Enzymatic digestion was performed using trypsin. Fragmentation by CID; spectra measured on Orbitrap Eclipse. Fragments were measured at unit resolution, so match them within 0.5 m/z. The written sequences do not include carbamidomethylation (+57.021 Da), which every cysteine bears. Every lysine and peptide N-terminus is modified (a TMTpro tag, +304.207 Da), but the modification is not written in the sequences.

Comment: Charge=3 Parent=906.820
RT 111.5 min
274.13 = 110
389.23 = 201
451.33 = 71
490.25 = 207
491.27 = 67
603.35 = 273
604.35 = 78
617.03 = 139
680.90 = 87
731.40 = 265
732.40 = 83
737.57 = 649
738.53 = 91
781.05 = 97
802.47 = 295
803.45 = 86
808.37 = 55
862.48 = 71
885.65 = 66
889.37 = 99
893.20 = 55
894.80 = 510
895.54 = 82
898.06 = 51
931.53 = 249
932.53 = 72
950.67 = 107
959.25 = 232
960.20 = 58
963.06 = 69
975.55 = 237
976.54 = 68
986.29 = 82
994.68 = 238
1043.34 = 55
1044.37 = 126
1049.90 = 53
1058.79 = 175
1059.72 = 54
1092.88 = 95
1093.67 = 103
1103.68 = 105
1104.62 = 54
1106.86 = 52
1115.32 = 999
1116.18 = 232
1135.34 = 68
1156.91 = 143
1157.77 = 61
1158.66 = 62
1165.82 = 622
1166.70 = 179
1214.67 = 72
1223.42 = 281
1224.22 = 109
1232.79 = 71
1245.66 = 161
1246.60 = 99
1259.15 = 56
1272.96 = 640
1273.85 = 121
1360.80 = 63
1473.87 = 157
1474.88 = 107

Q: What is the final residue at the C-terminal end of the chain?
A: R, arginine.

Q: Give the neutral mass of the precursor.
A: Take the m/z, subtract 1.00728, multiply what remains by 3, and you get 2717.438 Da.

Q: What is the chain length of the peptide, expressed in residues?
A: It contains 21 residues.

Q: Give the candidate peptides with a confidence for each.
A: GQLQMIQEQISNLEAQITDVR
Chance of being right: 0.99

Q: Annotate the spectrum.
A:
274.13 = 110 [y2]
389.23 = 201 [y3]
451.33 = 71 [n/a]
490.25 = 207 [y4 or b2]
491.27 = 67 [n/a]
603.35 = 273 [y5 or b3]
604.35 = 78 [n/a]
617.03 = 139 [b8^2]
680.90 = 87 [b9^2]
731.40 = 265 [y6 or b4]
732.40 = 83 [n/a]
737.57 = 649 [b10^2]
738.53 = 91 [n/a]
781.05 = 97 [b11^2]
802.47 = 295 [y7]
803.45 = 86 [y7 13C]
808.37 = 55 [y14^2]
862.48 = 71 [b5]
885.65 = 66 [b13-H2O^2]
889.37 = 99 [n/a]
893.20 = 55 [n/a]
894.80 = 510 [b13^2]
895.54 = 82 [n/a]
898.06 = 51 [n/a]
931.53 = 249 [y8]
932.53 = 72 [y8 13C]
950.67 = 107 [n/a]
959.25 = 232 [b14^2]
960.20 = 58 [n/a]
963.06 = 69 [n/a]
975.55 = 237 [b6]
976.54 = 68 [b6 13C]
986.29 = 82 [n/a]
994.68 = 238 [y17^2 or b15^2]
1043.34 = 55 [n/a]
1044.37 = 126 [n/a]
1049.90 = 53 [n/a]
1058.79 = 175 [b16^2 or y18^2]
1059.72 = 54 [n/a]
1092.88 = 95 [n/a]
1093.67 = 103 [n/a]
1103.68 = 105 [b7]
1104.62 = 54 [b7 13C]
1106.86 = 52 [n/a]
1115.32 = 999 [b17^2 or y19^2]
1116.18 = 232 [n/a]
1135.34 = 68 [n/a]
1156.91 = 143 [n/a]
1157.77 = 61 [n/a]
1158.66 = 62 [y10]
1165.82 = 622 [b18^2]
1166.70 = 179 [n/a]
1214.67 = 72 [n/a]
1223.42 = 281 [b19^2]
1224.22 = 109 [n/a]
1232.79 = 71 [b8]
1245.66 = 161 [y11]
1246.60 = 99 [y11 13C]
1259.15 = 56 [n/a]
1272.96 = 640 [b20^2]
1273.85 = 121 [n/a]
1360.80 = 63 [b9]
1473.87 = 157 [b10]
1474.88 = 107 [b10 13C]

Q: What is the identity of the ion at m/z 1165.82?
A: m/z 1165.82: b18^2, the first 18 residues (GQLQMIQEQISNLEAQIT), charge 2+.